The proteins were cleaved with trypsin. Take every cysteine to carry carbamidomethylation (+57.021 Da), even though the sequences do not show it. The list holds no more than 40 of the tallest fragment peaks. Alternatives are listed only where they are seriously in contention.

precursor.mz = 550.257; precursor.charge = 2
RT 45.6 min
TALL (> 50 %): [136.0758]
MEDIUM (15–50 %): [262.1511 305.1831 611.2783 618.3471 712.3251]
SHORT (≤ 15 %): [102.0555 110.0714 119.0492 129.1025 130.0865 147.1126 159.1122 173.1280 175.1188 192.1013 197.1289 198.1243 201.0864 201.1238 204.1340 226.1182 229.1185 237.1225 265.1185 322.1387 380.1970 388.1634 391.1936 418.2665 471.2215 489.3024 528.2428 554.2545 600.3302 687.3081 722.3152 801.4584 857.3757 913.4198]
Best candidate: [Gln->pyro-Glu]-QLYTGYESR
Conf.: 0.99
PTMs: cyclisation to pyroglutamate on the N-terminus | Calculated monoisotopic mass: 1098.4982 Da | Intensity explained: 60% | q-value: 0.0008 | Order not shown by the fragments: Q1-Y3
What each peak is: immonium Y 136.0758; y5 611.2783; y6 712.3251; y2 262.1511; y4 554.2545; a2 197.1289; y1 175.1188; y3 391.1936; internal YT-CO 237.1225; internal YT 265.1185; b4-H2O 471.2215; immonium E 102.0555; b5-H2O 528.2428; y7-H2O 857.3757; internal YTG 322.1387